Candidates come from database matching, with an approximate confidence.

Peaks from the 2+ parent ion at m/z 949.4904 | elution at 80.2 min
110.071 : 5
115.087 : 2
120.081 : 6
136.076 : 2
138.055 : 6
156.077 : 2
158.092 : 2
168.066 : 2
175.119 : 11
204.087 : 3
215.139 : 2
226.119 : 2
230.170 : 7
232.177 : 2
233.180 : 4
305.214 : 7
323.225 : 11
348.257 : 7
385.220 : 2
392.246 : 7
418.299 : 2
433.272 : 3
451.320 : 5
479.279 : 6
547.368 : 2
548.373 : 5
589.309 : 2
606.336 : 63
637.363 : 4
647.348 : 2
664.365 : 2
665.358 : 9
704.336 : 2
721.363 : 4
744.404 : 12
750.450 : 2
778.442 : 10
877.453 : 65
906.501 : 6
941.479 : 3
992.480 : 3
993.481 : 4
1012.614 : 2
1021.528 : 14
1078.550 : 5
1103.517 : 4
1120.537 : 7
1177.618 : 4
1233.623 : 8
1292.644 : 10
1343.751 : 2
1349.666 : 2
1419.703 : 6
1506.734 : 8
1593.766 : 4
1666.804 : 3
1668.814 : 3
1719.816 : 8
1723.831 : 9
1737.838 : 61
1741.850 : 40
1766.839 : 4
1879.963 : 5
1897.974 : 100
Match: [TMTpro]-SSWLQDGVDGFQVR
ID confidence: near certain, 99%
Mods: a TMTpro tag on the N-terminus
Formula: C78[13C]7H129N21[15N]2O26
Monoisotopic mass: 1896.9655 Da
Error: +0.4 ppm
Share of listed intensity explained: 62%
Bond coverage: 11 of 13
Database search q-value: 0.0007
Protein match: Amino acid transporter heavy chain SLC3A2 (Slc3a2, Q794F9)
Species: Rattus norvegicus
Measured neutral mass: 1896.966 Da
Order taken from the database: F11-V13
Annotation:
immonium F: 120.08
y1-NH3: 158.09
y1: 175.12
intact tag: 305.21
y3-NH3: 385.22
b1: 392.25
b2: 479.28
y5-NH3: 589.31
y5: 606.34
a3: 637.36
b3-H2O: 647.35
b3: 665.36
y6-NH3: 704.34
y6: 721.36
a4: 750.45
b4: 778.44
y8: 877.45
b5: 906.50
y9: 992.48
y9 13C: 993.48
b6: 1021.53
b7: 1078.55
y10-NH3: 1103.52
y10: 1120.54
b8: 1177.62
y11: 1233.62
b9: 1292.64
b10: 1349.67
y12: 1419.70
y13: 1506.73
prec: 1897.97

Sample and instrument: The sample was sourced from Rattus norvegicus. The sample: material: hippocampus; time: aged (70 weeks old at start); tmt mix: ethanol gavage and water gavage rats; fraction: 2. Enzymatic digestion was performed using trypsin. Instrument: Q Exactive HF.